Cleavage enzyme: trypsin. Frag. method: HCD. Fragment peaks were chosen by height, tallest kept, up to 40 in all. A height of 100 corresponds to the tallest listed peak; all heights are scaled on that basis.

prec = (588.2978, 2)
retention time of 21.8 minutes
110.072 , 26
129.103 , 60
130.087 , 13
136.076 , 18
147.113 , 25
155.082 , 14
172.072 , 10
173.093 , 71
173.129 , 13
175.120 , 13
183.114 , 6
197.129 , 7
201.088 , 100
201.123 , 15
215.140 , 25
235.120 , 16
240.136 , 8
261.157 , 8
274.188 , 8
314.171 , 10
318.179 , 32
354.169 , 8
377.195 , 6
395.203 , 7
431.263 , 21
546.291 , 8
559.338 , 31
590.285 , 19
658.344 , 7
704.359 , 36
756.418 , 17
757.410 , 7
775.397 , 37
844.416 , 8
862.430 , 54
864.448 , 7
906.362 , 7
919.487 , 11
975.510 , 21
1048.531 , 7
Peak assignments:
129.103: y1-H2O
130.087: y1-NH3
147.113: y1
172.072: int. GN
173.093: a2
173.129: int. LS-CO
183.114: int. LS-H2O
201.088: b2
201.123: int. LS
261.157: y2
314.171: b3
318.179: y3
431.263: y4
546.291: y5
704.359: y7
775.397: y8
844.416: y9-H2O
862.430: y9
975.510: y10
Sequence: AELSAGTDIGNK (almost certain)
Monoisotopic mass: 1174.5830 Da
Mass error: -1.6 ppm
Neutral mass: 1174.581 Da
Order not fixed by the main ion series: A1-E2, G6-T7